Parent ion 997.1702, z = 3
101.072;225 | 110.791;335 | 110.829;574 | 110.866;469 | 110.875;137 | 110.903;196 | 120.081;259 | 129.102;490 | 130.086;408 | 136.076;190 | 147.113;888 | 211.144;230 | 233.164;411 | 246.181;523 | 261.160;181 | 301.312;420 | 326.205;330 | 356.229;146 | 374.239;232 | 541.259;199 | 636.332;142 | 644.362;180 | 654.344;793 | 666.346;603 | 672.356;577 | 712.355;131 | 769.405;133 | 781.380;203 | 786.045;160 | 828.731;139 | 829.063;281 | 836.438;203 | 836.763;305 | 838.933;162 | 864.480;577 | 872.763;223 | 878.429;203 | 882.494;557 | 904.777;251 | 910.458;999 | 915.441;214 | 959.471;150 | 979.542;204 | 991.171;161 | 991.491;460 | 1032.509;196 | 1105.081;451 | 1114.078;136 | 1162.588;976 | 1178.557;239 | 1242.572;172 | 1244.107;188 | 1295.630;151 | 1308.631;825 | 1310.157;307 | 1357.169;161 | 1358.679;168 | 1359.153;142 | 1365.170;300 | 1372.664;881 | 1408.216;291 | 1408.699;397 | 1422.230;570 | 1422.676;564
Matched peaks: 147.113 -> y1 +K, 246.181 -> y2 +V, 374.239 -> y3 +Q, 666.346 -> y5 +YE, 781.380 -> y6 +D, 654.344 -> y11^2+, 838.933 -> y15^2+, 1365.170 -> y24^2+, 910.458 -> y24^3+, 959.471 -> y25^3+ +F, 261.160 -> b2 +LF, 1105.081 -> b20^2+, 1162.588 -> b21^2+ +D, 1244.107 -> b22^2+ +Y, 1308.631 -> b23^2+ +E, 1372.664 -> b24^2+ +Q, 129.102 -> y1-H2O, 130.086 -> y1-NH3, 356.229 -> y3-H2O, 1295.630 -> b11-H2O, 233.164 -> a2, 991.171 -> precursor-H2O^3+, 991.491 -> precursor-NH3^3+, 101.072 -> imm(Q), 120.081 -> imm(F), 136.076 -> imm(Y)
Proposed sequence: LFPHCGRLYPEGLAQLARADDYEQVK (confidence 0.90)
Chemical formula: C134H205N37O39S
Calculated mass: 2988.4916 Da
Error: -0.9 ppm
Matched intensity: 51%
Bonds covered: 10 of 25
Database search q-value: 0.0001
Species: Mus musculus
Observed mass: 2988.489 Da
Residues the ladder does not order: P3-E11, G12-Q15, L16-D20

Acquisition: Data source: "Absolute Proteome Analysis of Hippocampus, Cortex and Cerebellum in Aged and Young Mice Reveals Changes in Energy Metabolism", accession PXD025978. Source species: Mus musculus. The sample: strain: C57BL/10J; extract: SDS lysate, MED FASP LysC and trypsin digest. Proteins were digested with trypsin. Recorded with HCD fragmentation (instrument: Q Exactive HF).